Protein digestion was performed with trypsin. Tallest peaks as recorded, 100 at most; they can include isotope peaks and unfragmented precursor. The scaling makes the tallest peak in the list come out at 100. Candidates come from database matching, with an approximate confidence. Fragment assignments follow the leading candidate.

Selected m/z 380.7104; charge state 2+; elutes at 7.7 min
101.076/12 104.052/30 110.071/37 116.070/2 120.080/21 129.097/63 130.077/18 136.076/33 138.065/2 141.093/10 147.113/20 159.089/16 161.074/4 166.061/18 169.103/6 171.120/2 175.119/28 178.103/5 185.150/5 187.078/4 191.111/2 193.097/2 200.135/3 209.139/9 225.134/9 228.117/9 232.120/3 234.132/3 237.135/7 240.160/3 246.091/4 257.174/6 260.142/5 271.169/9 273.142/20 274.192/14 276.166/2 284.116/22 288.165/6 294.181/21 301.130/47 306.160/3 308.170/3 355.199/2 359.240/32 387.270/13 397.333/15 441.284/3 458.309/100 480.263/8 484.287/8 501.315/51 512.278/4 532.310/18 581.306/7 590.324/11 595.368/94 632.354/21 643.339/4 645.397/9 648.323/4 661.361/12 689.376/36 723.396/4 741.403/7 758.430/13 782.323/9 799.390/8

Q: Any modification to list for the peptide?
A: No, there is none to report.

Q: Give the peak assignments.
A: 175.119 y1 +R, 387.270 y3 +IV, 501.315 y4 +N, 632.354 y5 +M, 689.376 y6 +G, 484.287 y4-NH3, 308.170 y5-NH3(2+), 104.052 Imm-M

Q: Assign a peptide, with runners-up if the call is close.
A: AGMNIVR [99%]

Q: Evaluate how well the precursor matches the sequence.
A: The theoretical m/z is 380.7103, which gives an error of +0.1 ppm.